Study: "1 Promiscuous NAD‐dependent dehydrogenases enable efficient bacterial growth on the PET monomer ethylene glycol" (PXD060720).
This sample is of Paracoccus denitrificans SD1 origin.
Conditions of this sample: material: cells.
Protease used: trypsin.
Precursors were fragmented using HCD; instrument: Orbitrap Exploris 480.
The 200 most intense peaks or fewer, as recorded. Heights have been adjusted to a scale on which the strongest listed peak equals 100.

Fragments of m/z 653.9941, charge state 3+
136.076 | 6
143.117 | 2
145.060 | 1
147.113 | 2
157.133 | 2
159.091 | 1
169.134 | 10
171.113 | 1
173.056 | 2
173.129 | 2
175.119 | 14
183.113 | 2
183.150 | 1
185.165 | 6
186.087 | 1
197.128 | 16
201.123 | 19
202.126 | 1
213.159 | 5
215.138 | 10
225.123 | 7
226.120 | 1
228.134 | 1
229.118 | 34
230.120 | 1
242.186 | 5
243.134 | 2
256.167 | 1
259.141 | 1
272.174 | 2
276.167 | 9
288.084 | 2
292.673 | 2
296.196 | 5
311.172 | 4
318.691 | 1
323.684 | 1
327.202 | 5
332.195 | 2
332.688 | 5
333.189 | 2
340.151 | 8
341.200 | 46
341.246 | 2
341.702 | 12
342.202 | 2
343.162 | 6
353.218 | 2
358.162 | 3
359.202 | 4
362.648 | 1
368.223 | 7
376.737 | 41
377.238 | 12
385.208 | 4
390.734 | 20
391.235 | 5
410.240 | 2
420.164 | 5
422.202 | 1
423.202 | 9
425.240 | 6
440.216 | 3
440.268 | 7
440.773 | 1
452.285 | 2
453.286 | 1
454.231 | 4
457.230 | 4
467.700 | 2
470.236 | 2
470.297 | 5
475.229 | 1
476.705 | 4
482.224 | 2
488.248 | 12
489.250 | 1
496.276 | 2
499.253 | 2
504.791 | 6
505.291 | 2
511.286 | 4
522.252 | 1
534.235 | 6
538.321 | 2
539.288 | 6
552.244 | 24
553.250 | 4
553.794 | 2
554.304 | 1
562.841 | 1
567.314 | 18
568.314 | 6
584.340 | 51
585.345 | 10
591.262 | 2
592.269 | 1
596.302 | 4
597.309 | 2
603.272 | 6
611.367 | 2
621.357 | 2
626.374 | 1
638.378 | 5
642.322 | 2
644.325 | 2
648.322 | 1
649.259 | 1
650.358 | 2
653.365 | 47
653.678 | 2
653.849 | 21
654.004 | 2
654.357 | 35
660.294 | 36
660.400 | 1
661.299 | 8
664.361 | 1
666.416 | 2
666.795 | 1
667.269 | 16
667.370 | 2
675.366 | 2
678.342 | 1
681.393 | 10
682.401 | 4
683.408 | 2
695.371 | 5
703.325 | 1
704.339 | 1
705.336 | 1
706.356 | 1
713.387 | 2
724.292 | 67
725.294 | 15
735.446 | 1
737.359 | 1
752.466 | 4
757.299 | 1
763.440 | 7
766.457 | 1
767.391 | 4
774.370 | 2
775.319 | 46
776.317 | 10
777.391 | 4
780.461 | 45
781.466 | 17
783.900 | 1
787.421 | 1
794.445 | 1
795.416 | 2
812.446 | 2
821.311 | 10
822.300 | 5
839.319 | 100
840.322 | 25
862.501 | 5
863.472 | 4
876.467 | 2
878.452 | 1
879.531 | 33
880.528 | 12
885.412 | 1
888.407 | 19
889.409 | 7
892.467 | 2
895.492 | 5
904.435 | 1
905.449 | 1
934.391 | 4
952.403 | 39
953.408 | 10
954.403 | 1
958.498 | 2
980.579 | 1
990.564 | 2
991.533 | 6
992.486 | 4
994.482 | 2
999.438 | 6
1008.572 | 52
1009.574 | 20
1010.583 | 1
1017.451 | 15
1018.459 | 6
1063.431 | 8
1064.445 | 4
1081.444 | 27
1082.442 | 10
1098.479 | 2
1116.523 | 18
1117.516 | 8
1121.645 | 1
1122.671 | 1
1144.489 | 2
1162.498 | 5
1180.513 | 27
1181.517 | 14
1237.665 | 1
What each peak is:
145.060	internal DG-CO
169.134	internal PV-CO
173.056	internal DG
175.119	y1
197.128	internal PV
201.123	internal VE-CO
202.126	internal VE-CO M+1
215.138	internal EL-CO
225.123	internal EL-H2O
229.118	internal VE
230.120	internal VE M+1
242.186	b2
243.134	internal EL
259.141	y2-NH3
276.167	y2
288.084	internal DGD
292.673	b5²⁺
296.196	internal PVV
311.172	internal NPV
332.195	b6-H2O²⁺
332.688	b6-NH3²⁺
333.189	b6-NH3²⁺ M+1
340.151	internal ELD-H2O
341.200	b6²⁺
341.702	b6²⁺ M+1
342.202	internal VEL
343.162	internal VEN
358.162	internal ELD
359.202	y3-CH4SO
362.648	y6²⁺
390.734	b7²⁺
391.235	b7²⁺ M+1
410.240	internal NPVV
420.164	y7²⁺
423.202	y3
425.240	internal PVVE
440.216	internal VENP
440.268	b8²⁺
440.773	b8²⁺ M+1
452.285	b4-H2O
457.230	internal VELD
467.700	y8-H2O²⁺
470.297	b4
476.705	y8²⁺
488.248	y4-CH4SO
489.250	y4-CH4SO M+1
496.276	b9-NH3²⁺
504.791	b9²⁺
505.291	b9²⁺ M+1
534.235	y4-H2O
538.321	internal PVVEL
552.244	y4
553.250	y4 M+1
567.314	b5-NH3
568.314	b5-NH3 M+1
584.340	b5
585.345	b5 M+1
603.272	y5-CH4SO
648.322	precursor-NH3³⁺
649.259	y5-H2O
660.294	y6-CH4SO
661.299	y6-CH4SO M+1
664.361	b6-NH3
667.269	y5
681.393	b6
682.401	b6 M+1
683.408	b6 M+2
724.292	y6
725.294	y6 M+1
752.466	a7
763.440	b7-NH3
775.319	y7-CH4SO
776.317	y7-CH4SO M+1
780.461	b7
781.466	b7 M+1
821.311	y7-H2O
822.300	y7-NH3
839.319	y7
840.322	y7 M+1
862.501	b8-NH3
879.531	b8
880.528	b8 M+1
888.407	y8-CH4SO
889.409	y8-CH4SO M+1
934.391	y8-H2O
952.403	y8
953.408	y8 M+1
954.403	y8 M+2
980.579	a9
990.564	b9-H2O
1008.572	b9
1009.574	b9 M+1
1010.583	b9 M+2
1017.451	y9-CH4SO
1018.459	y9-CH4SO M+1
1063.431	y9-H2O
1081.444	y9
1082.442	y9 M+1
1116.523	y10-CH4SO
1162.498	y10-H2O
1180.513	y10
1181.517	y10 M+1
Top hit: IKVENPVVELDGDEM(ox)TR
Certainty: very strong
Other contenders: nothing close
PTMs: oxidation on M15 | Formula: C82H138N22O31S | Precursor error: -0.7 ppm | Intensity explained: 77% | Bond coverage: 14 of 16 | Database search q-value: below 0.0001 | Neutral mass: 1958.960 Da | Order taken from the database: I1-K2, V3-E4